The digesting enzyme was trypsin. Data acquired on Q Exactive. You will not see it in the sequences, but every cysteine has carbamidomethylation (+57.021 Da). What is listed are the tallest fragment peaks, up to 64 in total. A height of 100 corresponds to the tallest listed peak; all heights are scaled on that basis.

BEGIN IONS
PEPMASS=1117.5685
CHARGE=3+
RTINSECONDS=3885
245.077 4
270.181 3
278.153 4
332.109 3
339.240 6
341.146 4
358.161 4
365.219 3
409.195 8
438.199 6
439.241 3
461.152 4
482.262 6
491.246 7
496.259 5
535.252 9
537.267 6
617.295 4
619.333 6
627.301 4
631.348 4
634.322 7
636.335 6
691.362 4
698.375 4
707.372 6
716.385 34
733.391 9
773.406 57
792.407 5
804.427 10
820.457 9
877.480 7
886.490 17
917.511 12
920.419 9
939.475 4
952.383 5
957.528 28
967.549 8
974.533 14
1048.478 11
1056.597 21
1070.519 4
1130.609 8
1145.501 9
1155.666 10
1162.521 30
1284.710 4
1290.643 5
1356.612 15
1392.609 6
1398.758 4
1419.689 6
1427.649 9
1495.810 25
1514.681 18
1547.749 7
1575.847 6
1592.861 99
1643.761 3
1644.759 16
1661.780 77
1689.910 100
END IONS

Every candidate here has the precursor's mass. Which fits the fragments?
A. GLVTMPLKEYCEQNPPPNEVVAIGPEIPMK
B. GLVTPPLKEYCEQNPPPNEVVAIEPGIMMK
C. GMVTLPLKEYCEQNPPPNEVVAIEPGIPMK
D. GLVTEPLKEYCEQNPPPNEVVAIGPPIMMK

Final answer: D, GLVTEPLKEYCEQNPPPNEVVAIGPPIMMK. In terms of matched b and y ions, the counts are 3 for A, 3 for B, 2 for C and 21 for D.

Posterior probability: 99%
Ion assignments:
270.181 → b3
278.153 → y2
339.240 → int(PLK)
341.146 → int(PNE)
365.219 → int(IGPP)
409.195 → y3
438.199 → int(PPNE)
439.241 → int(PPIM)
482.262 → b5-18
535.252 → int(PPPNE)
537.267 → int(PPNEV)
619.333 → y5
631.348 → int(PLKEY)
634.322 → int(PPPNEV)
636.335 → int(PPNEVV)
691.362 → y13-17^2
716.385 → y6
773.406 → y7
886.490 → y8
957.528 → y9
967.549 → b9
1056.597 → y10
1130.609 → b10
1155.666 → y11
1284.710 → y12
1290.643 → b11
1398.758 → y13
1419.689 → b12
1495.810 → y14
1547.749 → b13
1592.861 → y15
1643.761 → b14-18
1644.759 → b14-17
1661.780 → b14
1689.910 → y16